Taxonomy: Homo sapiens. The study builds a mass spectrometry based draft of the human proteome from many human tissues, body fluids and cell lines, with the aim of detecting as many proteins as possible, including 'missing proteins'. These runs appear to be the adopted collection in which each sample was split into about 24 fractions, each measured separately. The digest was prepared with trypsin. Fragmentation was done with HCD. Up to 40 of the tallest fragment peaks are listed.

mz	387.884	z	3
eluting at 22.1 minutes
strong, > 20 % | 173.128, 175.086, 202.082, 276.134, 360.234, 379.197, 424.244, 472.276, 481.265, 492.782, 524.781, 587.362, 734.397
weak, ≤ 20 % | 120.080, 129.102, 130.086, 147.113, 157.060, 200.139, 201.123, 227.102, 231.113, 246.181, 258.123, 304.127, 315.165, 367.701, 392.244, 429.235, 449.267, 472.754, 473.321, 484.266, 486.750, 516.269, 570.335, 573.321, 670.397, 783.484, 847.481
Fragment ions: {"y1-H2O": 129.102, "y1-NH3": 130.086, "y1": 147.113, "a2": 173.128, "b2": 201.123, "int(SN)": 202.082, "b3": 315.165, "y3": 360.234, "y6^2+": 367.701, "y7-CH4SO^2+": 392.244, "y7^2+": 424.244, "y8-CH4SO^2+": 449.267, "y8-NH3^2+": 472.754, "y4": 473.321, "y8^2+": 481.265, "y9-CH4SO^2+": 492.782, "y9-NH3^2+": 516.269, "y9^2+": 524.781, "y5-NH3": 570.335, "y5": 587.362, "y6-CH4SO": 670.397, "y6": 734.397, "y7-CH4SO": 783.484, "y7": 847.481}
Sequence: LSNLM(ox)NLGRK
Assignment confidence: secure, 99%
Other candidates: n/a
Modified residues: oxidation on M5
Molecular formula: C48H88N16O15S
Theoretical neutral mass: 1160.6336 Da
Cleavages seen: 8 of 9